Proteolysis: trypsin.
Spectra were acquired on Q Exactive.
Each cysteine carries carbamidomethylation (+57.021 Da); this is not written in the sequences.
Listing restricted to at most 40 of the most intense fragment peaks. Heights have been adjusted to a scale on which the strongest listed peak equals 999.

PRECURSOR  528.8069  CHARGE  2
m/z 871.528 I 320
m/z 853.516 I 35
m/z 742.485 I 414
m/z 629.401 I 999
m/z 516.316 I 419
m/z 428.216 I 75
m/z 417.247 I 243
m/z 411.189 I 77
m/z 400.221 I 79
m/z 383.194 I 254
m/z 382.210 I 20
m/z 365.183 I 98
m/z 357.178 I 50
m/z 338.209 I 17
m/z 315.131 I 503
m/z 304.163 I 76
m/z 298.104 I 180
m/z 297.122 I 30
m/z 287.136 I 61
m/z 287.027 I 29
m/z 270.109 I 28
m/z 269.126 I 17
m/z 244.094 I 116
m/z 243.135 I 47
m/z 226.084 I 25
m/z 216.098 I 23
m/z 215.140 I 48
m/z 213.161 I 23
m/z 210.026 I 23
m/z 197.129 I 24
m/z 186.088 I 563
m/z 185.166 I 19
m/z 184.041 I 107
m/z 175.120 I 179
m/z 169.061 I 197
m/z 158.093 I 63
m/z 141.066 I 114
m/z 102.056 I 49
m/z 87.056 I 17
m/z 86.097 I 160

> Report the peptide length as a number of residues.
Residue count: 9.

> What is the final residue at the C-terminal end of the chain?
R = arginine.

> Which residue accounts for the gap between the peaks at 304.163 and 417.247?
The two peaks differ by 113.084; this matches leucine or isoleucine (L/I), residue mass 113.084.

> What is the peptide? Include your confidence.
ANEILVLER
Estimated confidence: near certain, 99%

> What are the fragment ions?
mz,ion
86.097,immonium L/I
87.056,immonium N
102.056,immonium E
158.093,a2
169.061,b2-NH3
175.120,y1
185.166,internal LV-CO
186.088,b2
213.161,internal LV
215.140,internal EI-CO
216.098,internal NE-CO
226.084,internal NE-H2O
243.135,internal EI
244.094,internal NE
287.136,a3
297.122,b3-H2O
298.104,b3-NH3
304.163,y2
315.131,b3
357.178,internal NEI
400.221,y3-NH3
411.189,b4-NH3
417.247,y3
428.216,b4
516.316,y4
629.401,y5
742.485,y6
853.516,y7-H2O
871.528,y7

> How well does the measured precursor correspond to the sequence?
The computed m/z is 528.8060; the error is therefore +1.6 ppm.

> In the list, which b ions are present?
b2, b3 and b4.

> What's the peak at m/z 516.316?
The identity of the m/z 516.316 peak is y4: the last 4 residues (VLER), charge 1+.

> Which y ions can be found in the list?
y1, y2, y3, y4, y5, y6 and y7.